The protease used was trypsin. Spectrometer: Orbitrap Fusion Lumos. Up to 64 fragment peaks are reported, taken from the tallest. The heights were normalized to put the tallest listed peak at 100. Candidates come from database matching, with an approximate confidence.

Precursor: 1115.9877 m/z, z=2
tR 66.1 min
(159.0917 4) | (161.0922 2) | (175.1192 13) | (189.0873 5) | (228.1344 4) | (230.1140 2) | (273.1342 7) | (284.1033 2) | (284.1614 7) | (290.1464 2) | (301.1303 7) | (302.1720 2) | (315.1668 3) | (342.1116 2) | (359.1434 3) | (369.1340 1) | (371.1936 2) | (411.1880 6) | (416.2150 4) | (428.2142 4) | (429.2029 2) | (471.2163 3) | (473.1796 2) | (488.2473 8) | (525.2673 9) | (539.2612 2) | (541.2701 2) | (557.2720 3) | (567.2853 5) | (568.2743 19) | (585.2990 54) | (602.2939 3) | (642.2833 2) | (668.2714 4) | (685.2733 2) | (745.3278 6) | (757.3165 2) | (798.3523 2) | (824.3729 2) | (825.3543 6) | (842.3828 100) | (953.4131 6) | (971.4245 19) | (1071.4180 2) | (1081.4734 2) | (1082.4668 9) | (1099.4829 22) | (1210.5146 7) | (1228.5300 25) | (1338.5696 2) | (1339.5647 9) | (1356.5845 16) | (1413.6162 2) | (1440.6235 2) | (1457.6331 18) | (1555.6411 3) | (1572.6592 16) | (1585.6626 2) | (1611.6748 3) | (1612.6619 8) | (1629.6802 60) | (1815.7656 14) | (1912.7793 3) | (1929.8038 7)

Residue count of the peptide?
Residue count: 19.

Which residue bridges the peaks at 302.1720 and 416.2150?
The spacing comes out at 114.0430. That corresponds to asparagine (N), residue mass 114.0429.

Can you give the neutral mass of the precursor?
2229.961 Da, obtained as 2 × (m/z − 1.00728).

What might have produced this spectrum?
TSINWGDTQEQEPC[Carbamidomethyl]PPTDR 0.99

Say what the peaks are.
159.0917: immonium W | 161.0922: a2+ | 175.1192: y1+ | 189.0873: b2+ | 228.1344: IN internal | 230.1140: TQ internal | 273.1342: NW-CO internal | 284.1614: b3-H2O+ | 290.1464: y2+ | 301.1303: NW internal | 302.1720: b3+ | 315.1668: SIN internal | 411.1880: PPTD internal | 416.2150: b4+ | 471.2163: y4-NH3+ | 473.1796: NWGD internal | 488.2473: y4+ | 567.2853: y5-H2O+ | 568.2743: y5-NH3+ | 585.2990: y5+ | 602.2939: b5+ | 642.2833: b6-NH3+ | 668.2714: PC[Carbamidomethyl]PPTD internal | 745.3278: y6+ | 757.3165: b7-NH3+ | 824.3729: y7-H2O+ | 825.3543: y7-NH3+ | 842.3828: y7+ | 953.4131: y8-H2O+ | 971.4245: y8+ | 1081.4734: y9-H2O+ | 1082.4668: y9-NH3+ | 1099.4829: y9+ | 1210.5146: y10-H2O+ | 1228.5300: y10+ | 1338.5696: y11-H2O+ | 1339.5647: y11-NH3+ | 1356.5845: y11+ | 1457.6331: y12+ | 1555.6411: y13-NH3+ | 1572.6592: y13+ | 1611.6748: y14-H2O+ | 1612.6619: y14-NH3+ | 1629.6802: y14+ | 1815.7656: y15+ | 1912.7793: y16-NH3+ | 1929.8038: y16+

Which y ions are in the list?
y1, y2, y4, y5, y6, y7, y8, y9, y10, y11, y12, y13, y14, y15 and y16.

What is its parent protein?
Uncharacterized protein (g.33585, A0A1B6ERD3, Cuerna arida), residues 238 to 256.

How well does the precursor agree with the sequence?
We calculate m/z 1115.9871, so the error is +0.5 ppm.